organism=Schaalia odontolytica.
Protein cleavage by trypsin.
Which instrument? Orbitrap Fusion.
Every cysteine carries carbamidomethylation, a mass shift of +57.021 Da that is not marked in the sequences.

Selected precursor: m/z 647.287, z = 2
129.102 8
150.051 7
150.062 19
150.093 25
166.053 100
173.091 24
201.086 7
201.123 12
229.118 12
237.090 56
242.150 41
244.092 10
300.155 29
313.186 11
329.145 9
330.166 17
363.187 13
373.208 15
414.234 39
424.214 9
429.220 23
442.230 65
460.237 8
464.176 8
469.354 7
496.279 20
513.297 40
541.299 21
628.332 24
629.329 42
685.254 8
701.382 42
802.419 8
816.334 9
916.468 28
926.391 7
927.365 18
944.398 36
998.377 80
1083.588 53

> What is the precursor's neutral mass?
Using (m/z − 1.00728) × 2, the mass is 1292.559 Da.

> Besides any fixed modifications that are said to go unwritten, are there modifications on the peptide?
Yes. What should be reported: oxidation on M11.

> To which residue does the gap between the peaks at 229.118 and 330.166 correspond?
The separation is 101.048, consistent with threonine (T) at residue mass 101.048.

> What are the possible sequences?
IDTDDQQQLAM(ox) [99%]

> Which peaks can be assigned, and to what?
166.05 = y1 | 237.09 = y2 | 414.23 = y4-CH4SO | 944.40 = b8 | 173.09 = y2-CH4SO | 927.37 = b8-NH3 | 330.17 = b3 | 229.12 = b2 | 201.12 = a2 | 313.19 = QLA internal | 816.33 = b7 | 926.39 = b8-H2O

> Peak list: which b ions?
b2, b3, b7 and b8.

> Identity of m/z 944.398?
That's b8 at m/z 944.398, in other words the first 8 residues (IDTDDQQQ), charge 1+.